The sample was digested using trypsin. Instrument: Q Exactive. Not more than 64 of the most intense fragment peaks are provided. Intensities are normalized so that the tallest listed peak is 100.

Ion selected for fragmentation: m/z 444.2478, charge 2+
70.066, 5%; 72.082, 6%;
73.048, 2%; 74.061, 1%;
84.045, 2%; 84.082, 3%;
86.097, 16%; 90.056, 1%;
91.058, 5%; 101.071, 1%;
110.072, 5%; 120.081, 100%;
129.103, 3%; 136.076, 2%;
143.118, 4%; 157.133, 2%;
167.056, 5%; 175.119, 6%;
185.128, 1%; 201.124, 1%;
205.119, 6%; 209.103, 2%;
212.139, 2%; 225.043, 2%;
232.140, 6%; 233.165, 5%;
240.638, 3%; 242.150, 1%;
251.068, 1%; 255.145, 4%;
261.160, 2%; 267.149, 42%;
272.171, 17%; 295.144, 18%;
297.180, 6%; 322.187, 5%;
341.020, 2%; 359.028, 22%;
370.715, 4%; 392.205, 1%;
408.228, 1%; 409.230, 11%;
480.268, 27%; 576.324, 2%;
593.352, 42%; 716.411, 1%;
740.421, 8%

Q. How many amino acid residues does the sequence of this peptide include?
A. 7 amino acid residues.

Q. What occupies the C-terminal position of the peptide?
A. That is arginine (R).

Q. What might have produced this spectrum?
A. FFLAHPR, very high

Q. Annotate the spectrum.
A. F immonium 120.081; a2 267.149; y5 593.352; y4 480.268; b2 295.144; y2 272.171; L/I immonium 86.097; y3 409.230; y6 740.421; y1 175.119; y5²⁺ 297.180; H immonium 110.072; FL-CO internal 233.165; LAH internal 322.187; P immonium 70.066; y2-NH3 255.145; y6²⁺ 370.715; y4²⁺ 240.638; FL internal 261.160; y5-NH3 576.324; AH internal 209.103; LA-CO internal 157.133; y3-NH3 392.205; b3 408.228; LA internal 185.128

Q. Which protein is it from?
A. Cyclic nucleotide-binding domain protein (MXAN_6248, Q1CYZ6), residues 342 to 348 (other genes whose proteins hold it: 1).